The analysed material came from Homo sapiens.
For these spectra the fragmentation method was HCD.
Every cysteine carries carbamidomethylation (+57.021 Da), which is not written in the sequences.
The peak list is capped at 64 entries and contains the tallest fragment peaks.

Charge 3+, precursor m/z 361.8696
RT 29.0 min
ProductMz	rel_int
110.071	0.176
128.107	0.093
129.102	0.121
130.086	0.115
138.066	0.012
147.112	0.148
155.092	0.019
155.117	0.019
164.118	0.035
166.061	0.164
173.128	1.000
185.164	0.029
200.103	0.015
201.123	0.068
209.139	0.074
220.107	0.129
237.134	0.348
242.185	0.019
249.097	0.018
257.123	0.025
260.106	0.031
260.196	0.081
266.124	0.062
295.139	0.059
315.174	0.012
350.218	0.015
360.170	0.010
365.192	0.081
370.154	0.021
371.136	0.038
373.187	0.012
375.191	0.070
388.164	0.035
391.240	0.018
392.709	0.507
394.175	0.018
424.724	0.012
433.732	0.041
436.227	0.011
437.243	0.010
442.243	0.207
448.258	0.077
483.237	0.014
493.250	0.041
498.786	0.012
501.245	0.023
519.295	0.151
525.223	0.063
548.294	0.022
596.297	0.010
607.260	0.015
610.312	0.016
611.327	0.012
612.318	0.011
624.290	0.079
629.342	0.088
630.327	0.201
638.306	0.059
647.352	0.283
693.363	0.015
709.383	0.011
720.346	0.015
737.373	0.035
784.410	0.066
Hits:
#1 SIVHQAGMLK (99%)
Elemental formula: C47H82N14O13S; Precursor error: -3.4 ppm; Source protein: Actin-related protein 2/3 complex subunit 2 (ARPC2, O15144); Protein positions: 108-117; Neutral mass: 1082.587 Da
What each peak is: y1 = 147.112 | y2 = 260.196 | y3 = 391.240 | y4 = 448.258 | y5 = 519.295 | y6 = 647.352 | y7 = 784.410 | y7++ = 392.709 | y8++ = 442.243 | y9++ = 498.786 | b2 = 201.123 | b7 = 693.363 | y1-H2O = 129.102 | y1-NH3 = 130.086 | y2-H2O = 242.185 | y6-NH3 = 630.327 | y8-NH3++ = 433.732 | a2 = 173.128 | QA internal = 200.103 | VH-CO internal = 209.139 | VH internal = 237.134 | QAG internal = 257.123 | AGM internal = 260.106 | HQ internal = 266.124 | IVH internal = 350.218 | VHQ internal = 365.192 | AGML internal = 373.187 | QAGM internal = 388.164 | VHQA internal = 436.227 | imm H = 110.071